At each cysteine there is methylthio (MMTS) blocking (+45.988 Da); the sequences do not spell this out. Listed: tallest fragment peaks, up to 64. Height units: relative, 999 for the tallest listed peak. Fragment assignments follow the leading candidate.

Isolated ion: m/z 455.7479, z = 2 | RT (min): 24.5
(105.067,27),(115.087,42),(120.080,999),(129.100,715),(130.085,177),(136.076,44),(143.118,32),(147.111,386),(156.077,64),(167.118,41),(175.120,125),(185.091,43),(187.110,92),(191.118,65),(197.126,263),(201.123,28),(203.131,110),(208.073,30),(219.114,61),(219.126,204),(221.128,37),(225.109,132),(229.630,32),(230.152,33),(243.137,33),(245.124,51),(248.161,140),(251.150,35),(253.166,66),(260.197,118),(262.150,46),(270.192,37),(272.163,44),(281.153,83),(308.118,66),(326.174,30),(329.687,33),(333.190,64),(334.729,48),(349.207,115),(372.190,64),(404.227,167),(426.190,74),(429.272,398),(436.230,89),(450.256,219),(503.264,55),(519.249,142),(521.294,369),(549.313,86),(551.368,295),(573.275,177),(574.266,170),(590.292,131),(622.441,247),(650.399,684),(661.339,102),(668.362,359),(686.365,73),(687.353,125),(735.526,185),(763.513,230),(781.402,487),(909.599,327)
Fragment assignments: 120.080 = Imm-F; 130.085 = y1-NH3; 147.111 = y1; 230.152 = y2-H2O; 243.137 = b2; 248.161 = y2; 326.174 = y6-NH3++; 349.207 = y3; 372.190 = b3-H2O; 450.256 = y4; 521.294 = y5; 668.362 = y6
Call: ELFATTTK
Confidence: firm
Mods: none
Calculated mass: 909.4807 Da
Error: +0.5 ppm
Intensity explained: 29%
Backbone bonds with an ion: 6 of 7
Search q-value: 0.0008
Observed mass: 909.481 Da

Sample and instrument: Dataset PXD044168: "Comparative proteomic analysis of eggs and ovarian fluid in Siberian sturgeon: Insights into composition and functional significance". Source species: Acipenser baerii. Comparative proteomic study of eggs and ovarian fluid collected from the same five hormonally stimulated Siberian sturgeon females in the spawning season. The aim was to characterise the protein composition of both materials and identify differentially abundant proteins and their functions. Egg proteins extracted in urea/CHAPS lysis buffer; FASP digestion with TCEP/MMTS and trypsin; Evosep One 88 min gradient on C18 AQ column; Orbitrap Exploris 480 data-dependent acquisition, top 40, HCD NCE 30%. Enzymatic digestion was performed using trypsin. Instrument: Orbitrap Exploris 480.